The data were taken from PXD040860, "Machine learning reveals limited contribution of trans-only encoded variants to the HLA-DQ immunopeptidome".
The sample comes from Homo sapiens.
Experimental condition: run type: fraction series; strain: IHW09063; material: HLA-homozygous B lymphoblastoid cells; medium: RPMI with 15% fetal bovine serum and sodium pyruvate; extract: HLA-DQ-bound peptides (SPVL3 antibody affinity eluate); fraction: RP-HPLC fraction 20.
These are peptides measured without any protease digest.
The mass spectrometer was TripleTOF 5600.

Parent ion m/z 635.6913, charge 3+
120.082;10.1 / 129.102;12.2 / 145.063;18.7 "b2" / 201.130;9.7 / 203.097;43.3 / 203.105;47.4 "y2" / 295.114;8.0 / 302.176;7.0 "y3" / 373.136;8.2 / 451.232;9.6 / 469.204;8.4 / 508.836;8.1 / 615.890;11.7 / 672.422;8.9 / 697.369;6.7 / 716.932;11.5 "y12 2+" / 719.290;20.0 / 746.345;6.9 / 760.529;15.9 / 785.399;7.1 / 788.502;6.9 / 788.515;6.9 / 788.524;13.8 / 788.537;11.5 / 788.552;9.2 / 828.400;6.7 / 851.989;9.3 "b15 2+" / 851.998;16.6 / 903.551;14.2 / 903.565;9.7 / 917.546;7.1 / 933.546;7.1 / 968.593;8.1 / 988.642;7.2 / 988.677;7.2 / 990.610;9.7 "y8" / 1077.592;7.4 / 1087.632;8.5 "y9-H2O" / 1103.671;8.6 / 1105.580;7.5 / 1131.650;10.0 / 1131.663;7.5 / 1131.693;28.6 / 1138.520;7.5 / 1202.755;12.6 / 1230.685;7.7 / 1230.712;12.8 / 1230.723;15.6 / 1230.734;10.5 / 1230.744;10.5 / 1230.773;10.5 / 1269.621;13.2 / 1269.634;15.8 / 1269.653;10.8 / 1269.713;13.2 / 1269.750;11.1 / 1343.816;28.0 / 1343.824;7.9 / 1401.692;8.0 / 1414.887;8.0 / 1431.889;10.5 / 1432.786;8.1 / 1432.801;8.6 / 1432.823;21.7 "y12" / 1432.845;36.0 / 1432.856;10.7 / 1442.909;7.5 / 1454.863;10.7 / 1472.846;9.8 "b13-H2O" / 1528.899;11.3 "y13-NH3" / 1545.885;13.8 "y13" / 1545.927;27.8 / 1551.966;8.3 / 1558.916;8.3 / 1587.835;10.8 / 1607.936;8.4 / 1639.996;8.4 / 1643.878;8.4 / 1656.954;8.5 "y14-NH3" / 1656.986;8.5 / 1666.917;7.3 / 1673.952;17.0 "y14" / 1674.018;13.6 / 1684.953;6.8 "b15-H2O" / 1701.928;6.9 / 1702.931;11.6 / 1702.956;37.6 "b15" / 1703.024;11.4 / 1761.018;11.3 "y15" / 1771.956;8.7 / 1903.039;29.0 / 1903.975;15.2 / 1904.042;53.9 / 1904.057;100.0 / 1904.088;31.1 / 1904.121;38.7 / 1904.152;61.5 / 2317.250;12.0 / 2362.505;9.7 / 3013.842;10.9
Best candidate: SGSQIVDIDKRKYLVPS
Estimated confidence: probable
Modifications: none
Calculated monoisotopic mass: 1904.0367 Da
Bonds covered: 7 of 16
From protein: Gamma-aminobutyric acid receptor-associated protein-like 2 (GABARAPL2, P60520)
Location: 37-53
Taxon: Homo sapiens
Observed mass: 1904.052 Da